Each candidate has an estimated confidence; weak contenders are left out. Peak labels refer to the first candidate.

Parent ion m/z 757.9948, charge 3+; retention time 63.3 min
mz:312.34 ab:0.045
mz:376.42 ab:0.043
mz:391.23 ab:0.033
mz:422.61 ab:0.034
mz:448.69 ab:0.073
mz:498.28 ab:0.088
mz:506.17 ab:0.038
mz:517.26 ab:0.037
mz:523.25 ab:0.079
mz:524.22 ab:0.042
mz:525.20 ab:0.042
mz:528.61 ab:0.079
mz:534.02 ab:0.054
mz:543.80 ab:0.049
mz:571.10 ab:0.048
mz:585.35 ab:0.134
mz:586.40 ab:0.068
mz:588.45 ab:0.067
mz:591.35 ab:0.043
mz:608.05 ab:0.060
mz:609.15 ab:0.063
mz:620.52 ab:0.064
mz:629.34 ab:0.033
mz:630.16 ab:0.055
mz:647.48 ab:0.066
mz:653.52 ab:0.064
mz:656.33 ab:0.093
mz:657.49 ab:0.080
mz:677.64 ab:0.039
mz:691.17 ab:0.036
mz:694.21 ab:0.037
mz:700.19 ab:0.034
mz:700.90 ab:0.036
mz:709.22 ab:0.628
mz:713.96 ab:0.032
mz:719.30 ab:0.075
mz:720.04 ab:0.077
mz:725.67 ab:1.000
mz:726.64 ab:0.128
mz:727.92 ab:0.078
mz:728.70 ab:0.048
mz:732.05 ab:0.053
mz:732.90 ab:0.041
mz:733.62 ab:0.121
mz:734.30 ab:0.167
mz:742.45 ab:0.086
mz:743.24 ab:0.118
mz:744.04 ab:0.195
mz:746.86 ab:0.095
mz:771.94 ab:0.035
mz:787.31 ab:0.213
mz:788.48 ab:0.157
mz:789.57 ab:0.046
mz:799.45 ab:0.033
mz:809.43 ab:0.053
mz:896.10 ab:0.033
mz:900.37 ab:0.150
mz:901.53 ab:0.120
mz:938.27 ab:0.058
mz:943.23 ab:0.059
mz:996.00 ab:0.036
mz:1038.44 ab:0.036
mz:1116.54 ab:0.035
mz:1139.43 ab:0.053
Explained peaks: 312.34: y2 +HR | 498.28: y4 +GE | 585.35: y5 +S | 656.33: y6 +A | 787.31: y7 +M | 900.37: y8 +L | 743.24: b12^2 | 1038.44: b8-H2O | 734.30: b12-H2O^2 | 523.25: a3 | 725.67: p-H3PO4^3 | 586.40: y5 M+1
Peptide: [+229.1629]-S[+79.9663]GPSGNSC[+57.0215]TSQLMASGEHR [50%]; alternatively [+229.1629]-SGPS[+79.9663]GNSC[+57.0215]TSQLMASGEHR [45%]
The fragments leave the site open.
Protein match: Phosphatidylinositol 4-phosphate 5-kinase type-1 alpha (Pip5k1a, P70182); Measured neutral mass: 2270.963 Da

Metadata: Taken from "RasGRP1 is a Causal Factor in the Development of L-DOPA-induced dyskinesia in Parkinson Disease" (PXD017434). Sampled organism(s): Mus musculus. Striatum lysed in RIPA, acetone precipitated, reduced/alkylated, trypsin digested, TMT labelled and pooled; phosphopeptides enriched with Fe-NTA; nanoLC on PepMap C18 (240 min gradient), Orbitrap Fusion SPS-MS3. Sample conditions: material: striatum; treatment: L-DOPA; extract: phosphopeptide enrichment (Fe-NTA). The sample was digested using trypsin. These are CID spectra acquired on Orbitrap Fusion. Fragment m/z values are accurate only to about 0.5.